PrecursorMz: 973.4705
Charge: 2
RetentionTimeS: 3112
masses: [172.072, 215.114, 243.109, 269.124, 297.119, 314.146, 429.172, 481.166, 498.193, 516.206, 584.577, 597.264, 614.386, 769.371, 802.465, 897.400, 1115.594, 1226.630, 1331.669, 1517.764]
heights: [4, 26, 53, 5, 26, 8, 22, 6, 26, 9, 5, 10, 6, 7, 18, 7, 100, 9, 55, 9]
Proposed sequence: [Carbamidomethyl]-NAADSVSEPSESTGPITVK
Assignment confidence: 0.90
Chemical formula: C80H132N22O34; Error: -0.6 ppm; From protein: Titin (Ttn, A2ASS6); Protein positions: 27552-27570; Protein's organism: Mus musculus; Observed mass: 1944.926 Da; Stretches of unproven order: S7-E8, P9-E11, S12-T13, G14-K19
Peak identities:
- 172.072: b1
- 215.114: a2
- 243.109: b2
- 297.119: b3-NH3
- 314.146: b3
- 429.172: b4
- 498.193: b5-H2O
- 516.206: b5
- 597.264: b6-H2O
- 614.386: y6
- 802.465: y8
- 1115.594: y11
- 1226.630: y12-H2O
- 1331.669: y13
- 1517.764: y15

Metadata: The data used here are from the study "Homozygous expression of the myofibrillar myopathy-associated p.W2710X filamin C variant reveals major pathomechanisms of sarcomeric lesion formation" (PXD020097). The sample originates from Mus musculus. Sample conditions: material: soleus muscle fiber sarcoplasm, laser-microdissected; extract: tryptic digest. Peptides were generated by digestion with trypsin. The spectra were recorded on Q Exactive.